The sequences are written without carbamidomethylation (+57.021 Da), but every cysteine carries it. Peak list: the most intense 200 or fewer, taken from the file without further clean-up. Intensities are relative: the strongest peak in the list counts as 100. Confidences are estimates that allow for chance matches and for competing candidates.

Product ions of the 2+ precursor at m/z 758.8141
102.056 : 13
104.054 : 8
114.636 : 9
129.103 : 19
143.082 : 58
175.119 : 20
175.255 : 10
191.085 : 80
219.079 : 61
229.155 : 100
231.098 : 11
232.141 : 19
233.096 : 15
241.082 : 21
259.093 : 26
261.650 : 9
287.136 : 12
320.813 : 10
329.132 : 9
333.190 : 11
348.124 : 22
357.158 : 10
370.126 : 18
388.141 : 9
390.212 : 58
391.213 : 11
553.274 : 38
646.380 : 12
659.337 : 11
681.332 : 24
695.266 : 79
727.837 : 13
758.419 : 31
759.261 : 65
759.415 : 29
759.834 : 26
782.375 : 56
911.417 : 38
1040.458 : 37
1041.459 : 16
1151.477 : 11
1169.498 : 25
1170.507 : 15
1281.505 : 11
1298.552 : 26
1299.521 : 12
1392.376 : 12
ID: SMEEEETQYGTGR
Probability correct: 99%
Modifications: none; Elemental formula: C60H93N17O27S; Calculated mass: 1515.6148 Da; Intensity explained: 53%; Backbone bonds with an ion: 11 of 12; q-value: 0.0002; From protein: Uncharacterized protein (AXG93_3017s1310, A0A176WGK5); Protein positions: 889-901; Organism: Marchantia polymorpha; Precursor neutral mass: 1515.614 Da
Explained peaks:
- 102.056: E immonium
- 104.054: M immonium
- 175.119: y1
- 191.085: a2
- 219.079: b2
- 231.098: int. ET
- 232.141: y2
- 241.082: int. EE-H2O
- 259.093: int. EE
- 333.190: y3
- 348.124: b3
- 390.212: y4
- 391.213: y4 iso1
- 553.274: y5
- 681.332: y6
- 782.375: y7
- 911.417: y8
- 1040.458: y9
- 1041.459: y9 iso1
- 1151.477: y10-H2O
- 1169.498: y10
- 1170.507: y10 iso1
- 1281.505: y11-NH3
- 1298.552: y11

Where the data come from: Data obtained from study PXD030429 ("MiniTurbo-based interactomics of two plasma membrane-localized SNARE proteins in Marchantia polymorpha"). The material is from Marchantia polymorpha. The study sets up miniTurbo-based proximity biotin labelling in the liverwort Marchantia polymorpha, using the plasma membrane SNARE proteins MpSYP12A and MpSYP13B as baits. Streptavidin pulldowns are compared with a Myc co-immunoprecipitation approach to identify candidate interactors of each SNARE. Enzyme used for proteolysis: trypsin. Mass spectrometer Q Exactive, fragmentation HCD.